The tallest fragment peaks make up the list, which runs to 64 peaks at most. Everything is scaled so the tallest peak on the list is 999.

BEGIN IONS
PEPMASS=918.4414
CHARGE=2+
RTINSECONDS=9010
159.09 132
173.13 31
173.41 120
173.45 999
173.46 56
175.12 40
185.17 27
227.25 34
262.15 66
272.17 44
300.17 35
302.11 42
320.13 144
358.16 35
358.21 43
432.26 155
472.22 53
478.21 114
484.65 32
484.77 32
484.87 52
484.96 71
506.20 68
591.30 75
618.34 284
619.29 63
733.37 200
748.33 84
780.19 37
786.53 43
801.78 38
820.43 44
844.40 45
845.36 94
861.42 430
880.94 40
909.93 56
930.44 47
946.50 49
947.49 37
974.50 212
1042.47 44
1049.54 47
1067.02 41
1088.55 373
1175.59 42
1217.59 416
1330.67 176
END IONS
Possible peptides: {"FGDWLENIQDWGISR": "50%", "FGDWLENIQDWGLSR": "50%"}
Assignments (best match): 159.09 (W immonium), 175.12 (y1+), 262.15 (y2+), 272.17 (internal WL-CO), 300.17 (internal WL), 302.11 (b3-H2O+), 320.13 (b3+), 358.21 (y3-NH3+), 432.26 (y4+), 472.22 (internal GDWL), 478.21 (a4+), 506.20 (b4+), 591.30 (a5+), 618.34 (y5+), 619.29 (b5+), 733.37 (y6+), 748.33 (b6+), 844.40 (y7-NH3+), 845.36 (b7-NH3+), 861.42 (y7+), 909.93 (p-NH3++), 974.50 (y8+), 1088.55 (y9+), 1217.59 (y10+), 1330.67 (y11+)

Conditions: Anaerobic cultures treated 4 h with 50 µM urolithin M6 or DMSO; cells pelleted, PBS-washed, sonicated in Tris/NaCl lysis buffer with protease inhibitors; soluble proteins analysed by untargeted LC-MS/MS on an Orbitrap Fusion. The sample: material: cell lysate; treatment: vehicle (DMSO); time: 4 h. Proteins were digested with trypsin. Measurements were performed with Orbitrap Fusion as the instrument.